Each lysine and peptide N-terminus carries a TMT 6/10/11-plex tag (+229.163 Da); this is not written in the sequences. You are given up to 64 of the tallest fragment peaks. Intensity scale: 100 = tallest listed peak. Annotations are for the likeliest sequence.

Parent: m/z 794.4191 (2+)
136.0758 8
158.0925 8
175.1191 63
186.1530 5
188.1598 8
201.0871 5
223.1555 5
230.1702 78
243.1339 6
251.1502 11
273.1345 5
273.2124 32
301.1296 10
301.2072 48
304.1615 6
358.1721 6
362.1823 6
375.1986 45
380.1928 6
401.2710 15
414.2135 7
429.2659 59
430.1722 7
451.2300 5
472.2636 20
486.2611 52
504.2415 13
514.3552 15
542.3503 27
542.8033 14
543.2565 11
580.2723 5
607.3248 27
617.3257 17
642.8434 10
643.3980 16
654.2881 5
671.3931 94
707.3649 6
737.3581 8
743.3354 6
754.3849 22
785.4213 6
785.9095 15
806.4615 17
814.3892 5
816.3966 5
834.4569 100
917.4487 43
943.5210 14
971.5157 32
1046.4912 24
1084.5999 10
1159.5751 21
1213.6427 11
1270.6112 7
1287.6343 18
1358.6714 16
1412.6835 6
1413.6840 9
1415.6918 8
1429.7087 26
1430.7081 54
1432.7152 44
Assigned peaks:
Y immonium: 136.0758
y1-17: 158.0925
y1: 175.1191
int. EA: 201.0871
int. HL-28: 223.1555
cleaved tag: 230.1702
int. LE: 243.1339
int. HL: 251.1502
int. YH-28: 273.1345
a1: 273.2124
int. YH: 301.1296
b1: 301.2072
y2: 304.1615
y3-17: 358.1721
int. HLE-18: 362.1823
y3: 375.1986
int. HLE: 380.1928
a2: 401.2710
int. YHL: 414.2135
b2: 429.2659
int. EYH: 430.1722
int. HLEA: 451.2300
b6^2: 486.2611
y4: 504.2415
a3: 514.3552
b3: 542.3503
b7^2: 542.8033
int. LEYH: 543.2565
b8^2: 607.3248
y5: 617.3257
b9^2: 642.8434
a4: 643.3980
b4: 671.3931
b10^2: 707.3649
y6-17: 737.3581
y6: 754.3849
p-18^2: 785.4213
p-17^2: 785.9095
a5: 806.4615
b5: 834.4569
y7: 917.4487
a6: 943.5210
b6: 971.5157
y8: 1046.4912
b7: 1084.5999
y9: 1159.5751
b8: 1213.6427
y10-17: 1270.6112
y10: 1287.6343
Proposed sequence: AQLEYHLEAER
Confidence in the match: 99%
Other candidates: n/a
Calculated mass: 1586.8256 Da
Precursor error: -1.2 ppm
Intensity explained: 83%
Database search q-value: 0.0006
Source protein: MICOS complex subunit Mic60 (Mitofilin, P91928)
Protein positions: 435-445
Residues whose order the peaks leave open: none

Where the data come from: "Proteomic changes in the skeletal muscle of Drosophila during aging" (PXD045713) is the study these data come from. The sample was sourced from Drosophila melanogaster. Protease for the digest: trypsin. Fragmentation by HCD; spectra measured on Orbitrap Fusion.